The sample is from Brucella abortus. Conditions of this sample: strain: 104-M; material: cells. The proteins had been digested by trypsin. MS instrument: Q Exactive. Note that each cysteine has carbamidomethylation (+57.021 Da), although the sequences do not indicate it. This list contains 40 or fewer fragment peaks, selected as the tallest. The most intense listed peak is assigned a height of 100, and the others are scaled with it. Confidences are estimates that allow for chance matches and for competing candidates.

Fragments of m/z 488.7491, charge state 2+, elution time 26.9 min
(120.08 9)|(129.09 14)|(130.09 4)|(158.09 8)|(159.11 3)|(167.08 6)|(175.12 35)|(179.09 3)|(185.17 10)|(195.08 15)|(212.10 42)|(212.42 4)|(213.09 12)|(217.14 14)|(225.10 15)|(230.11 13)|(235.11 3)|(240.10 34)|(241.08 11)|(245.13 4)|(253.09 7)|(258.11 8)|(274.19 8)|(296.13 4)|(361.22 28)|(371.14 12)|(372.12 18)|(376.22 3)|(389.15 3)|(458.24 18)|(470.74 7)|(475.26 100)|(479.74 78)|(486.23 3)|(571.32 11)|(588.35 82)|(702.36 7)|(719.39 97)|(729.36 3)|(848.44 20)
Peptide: QEMLNSVR, very strong, 99%
Modifications: none
Calculated monoisotopic mass: 975.4808 Da
Error: +2.9 ppm
Share of listed intensity explained: 78%
Bond coverage: 7 of 7
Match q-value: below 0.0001
Taxon: Brucella abortus
Matched peaks: 475.26: y4 | 719.39: y6 | 588.35: y5 | 479.74: prec-H2O²⁺ | 175.12: y1 | 240.10: b2-H2O | 361.22: y3 | 848.44: y7 | 458.24: y4-NH3 | 372.12: b3-NH3 | 217.14: ML-CO internal | 230.11: a2 | 371.14: b3-H2O | 241.08: b2-NH3 | 571.32: y5-NH3 | 258.11: b2 | 274.19: y2 | 158.09: y1-NH3 | 702.36: y6-NH3 | 245.13: ML internal | 389.15: b3